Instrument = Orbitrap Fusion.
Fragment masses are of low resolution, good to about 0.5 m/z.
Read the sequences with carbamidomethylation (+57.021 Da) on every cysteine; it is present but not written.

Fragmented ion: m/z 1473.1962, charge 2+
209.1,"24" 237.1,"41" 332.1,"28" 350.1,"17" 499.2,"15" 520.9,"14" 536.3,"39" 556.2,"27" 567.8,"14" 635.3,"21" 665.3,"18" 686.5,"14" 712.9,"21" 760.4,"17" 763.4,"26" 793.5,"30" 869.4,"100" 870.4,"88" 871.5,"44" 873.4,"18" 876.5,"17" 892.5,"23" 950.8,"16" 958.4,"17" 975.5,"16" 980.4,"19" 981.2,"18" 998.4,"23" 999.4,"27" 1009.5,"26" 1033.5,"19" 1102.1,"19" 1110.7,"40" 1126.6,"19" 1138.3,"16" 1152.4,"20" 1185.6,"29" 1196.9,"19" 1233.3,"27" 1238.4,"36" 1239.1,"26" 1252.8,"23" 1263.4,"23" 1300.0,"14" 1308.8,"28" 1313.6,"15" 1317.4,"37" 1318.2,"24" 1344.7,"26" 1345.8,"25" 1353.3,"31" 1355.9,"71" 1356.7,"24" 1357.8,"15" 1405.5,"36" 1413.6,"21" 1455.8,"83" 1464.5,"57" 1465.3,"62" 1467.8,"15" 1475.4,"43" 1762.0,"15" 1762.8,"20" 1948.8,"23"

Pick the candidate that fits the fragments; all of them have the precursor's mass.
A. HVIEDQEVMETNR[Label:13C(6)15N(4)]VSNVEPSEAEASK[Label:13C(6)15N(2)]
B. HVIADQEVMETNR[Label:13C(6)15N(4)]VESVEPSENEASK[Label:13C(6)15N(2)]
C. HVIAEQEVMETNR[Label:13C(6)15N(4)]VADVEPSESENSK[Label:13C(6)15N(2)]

Option B, HVIADQEVMETNR[Label:13C(6)15N(4)]VESVEPSENEASK[Label:13C(6)15N(2)].

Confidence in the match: confident
Peak assignments:
| m/z | ion |
|---|---|
| 869.4 | y8 |
| 1464.5 | precursor-H2O(2+) |
| 237.1 | b2 |
| 536.3 | b5 |
| 1317.4 | b23(2+) |
| 793.5 | b7 |
| 332.1 | b3-H2O |
| 556.2 | y5 |
| 209.1 | a2 |
| 1252.8 | b22(2+) |
| 892.5 | b8 |
| 1263.4 | y22(2+) |
| 998.4 | y9 |
| 1152.4 | b10 |
| 980.4 | y9-H2O |
| 350.1 | b3 |
| 1313.6 | y12 |